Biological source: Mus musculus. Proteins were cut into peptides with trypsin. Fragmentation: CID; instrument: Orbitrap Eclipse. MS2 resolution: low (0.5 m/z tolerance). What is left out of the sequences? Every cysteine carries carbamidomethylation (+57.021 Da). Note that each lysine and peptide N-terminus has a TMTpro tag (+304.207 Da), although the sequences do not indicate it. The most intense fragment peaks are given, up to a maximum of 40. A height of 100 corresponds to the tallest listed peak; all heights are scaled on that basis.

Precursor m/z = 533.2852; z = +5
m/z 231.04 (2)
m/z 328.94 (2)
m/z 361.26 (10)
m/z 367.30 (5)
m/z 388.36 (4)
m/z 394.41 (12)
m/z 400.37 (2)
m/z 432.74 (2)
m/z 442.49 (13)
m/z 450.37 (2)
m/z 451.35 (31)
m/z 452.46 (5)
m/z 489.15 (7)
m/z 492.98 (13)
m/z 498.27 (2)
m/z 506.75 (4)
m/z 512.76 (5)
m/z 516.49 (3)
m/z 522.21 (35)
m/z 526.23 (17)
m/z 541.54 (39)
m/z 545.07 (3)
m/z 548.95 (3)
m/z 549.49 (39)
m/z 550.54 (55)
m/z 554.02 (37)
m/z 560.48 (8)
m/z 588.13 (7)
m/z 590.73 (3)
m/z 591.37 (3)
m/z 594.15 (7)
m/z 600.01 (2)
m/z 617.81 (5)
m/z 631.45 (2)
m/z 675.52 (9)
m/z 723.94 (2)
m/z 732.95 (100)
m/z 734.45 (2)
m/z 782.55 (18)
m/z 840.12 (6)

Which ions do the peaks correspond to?
y1 = 451.35, y2^2 = 442.49, y3^2 = 492.98, y4^2 = 550.54, b3 = 631.45, b8^2 = 617.81, b9^2 = 675.52, b10^2 = 732.95, b11^2 = 782.55, b12^2 = 840.12, y1+i = 452.46

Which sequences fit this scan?
RVAEDDEDDDVDTKK
Match confidence: 0.99
Not ruled out: none

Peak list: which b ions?
b3, b8, b9, b10, b11 and b12.

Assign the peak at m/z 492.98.
The signal at m/z 492.98 is annotated y3^2: the last 3 residues (TKK), charge 2+.

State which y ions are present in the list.
y1, y2, y3 and y4.